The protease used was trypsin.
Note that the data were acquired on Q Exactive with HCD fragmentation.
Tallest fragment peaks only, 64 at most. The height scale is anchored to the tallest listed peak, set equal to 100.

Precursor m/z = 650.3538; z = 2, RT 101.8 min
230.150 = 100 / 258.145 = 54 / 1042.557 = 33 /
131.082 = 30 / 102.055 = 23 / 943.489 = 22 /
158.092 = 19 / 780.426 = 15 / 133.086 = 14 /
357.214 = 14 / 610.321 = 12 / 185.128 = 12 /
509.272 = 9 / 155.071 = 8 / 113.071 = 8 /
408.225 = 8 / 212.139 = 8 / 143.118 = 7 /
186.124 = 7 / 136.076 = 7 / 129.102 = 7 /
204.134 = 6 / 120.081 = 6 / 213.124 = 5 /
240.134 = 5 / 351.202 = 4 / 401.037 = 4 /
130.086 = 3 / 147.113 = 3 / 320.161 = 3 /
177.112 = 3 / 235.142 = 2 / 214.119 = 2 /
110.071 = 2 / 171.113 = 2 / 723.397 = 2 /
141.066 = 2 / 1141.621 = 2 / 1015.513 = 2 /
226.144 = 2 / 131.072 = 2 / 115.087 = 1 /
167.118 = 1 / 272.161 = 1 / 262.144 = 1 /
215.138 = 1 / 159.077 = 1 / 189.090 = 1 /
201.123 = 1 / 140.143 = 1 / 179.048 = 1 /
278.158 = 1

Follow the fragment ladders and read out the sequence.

The 2+ precursor ion, m/z 650.3538, has neutral mass 1298.693 Da.

Take water plus a proton (19.018) as the start and read the y series from the C-terminus:
y1 147.113: +128.095 = K
y2 204.134: +57.021 = G
y3 351.202: +147.068 = F
y4 408.225: +57.023 = G
y5 509.272: +101.047 = T
y6 610.321: +101.049 = T
y7 723.397: +113.076 = L/I
y8 780.426: +57.029 = G
y9 943.489: +163.063 = Y
y10 1042.557: +99.068 = V
y11 1141.621: +99.064 = V
From the last y ion up to MH+: 158.08 = T with the terminal +57.02

From the N-terminus, the b series, with one proton (1.007) as its origin:
b1 159.077: +158.070 = T with the terminal +57.02
b2 258.145: +99.068 = V
b3 357.214: +99.069 = V

Spectrum assigned to (cam)-TVVYGITTGFGK (calc. 1298.687 Da). Caveat: nothing in these steps tells L from I.

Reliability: 85%
Annotation:
- immonium F, 120.08
- y(1)-H2O, 129.10
- y(1)-NH3, 130.09
- a(1), 131.08
- immonium Y, 136.08
- internal-GI-CO, 143.12
- y(1), 147.11
- b(1), 159.08
- internal-GI, 171.11
- y(2)-H2O, 186.12
- y(2), 204.13
- internal-IT, 215.14
- a(2), 230.15
- b(2)-H2O, 240.13
- b(2), 258.15
- internal-GIT, 272.16
- internal-VYG, 320.16
- y(3), 351.20
- b(3), 357.21
- y(4), 408.23
- y(5), 509.27
- y(6), 610.32
- y(7), 723.40
- y(8), 780.43
- y(9), 943.49
- y(10), 1042.56
- y(11), 1141.62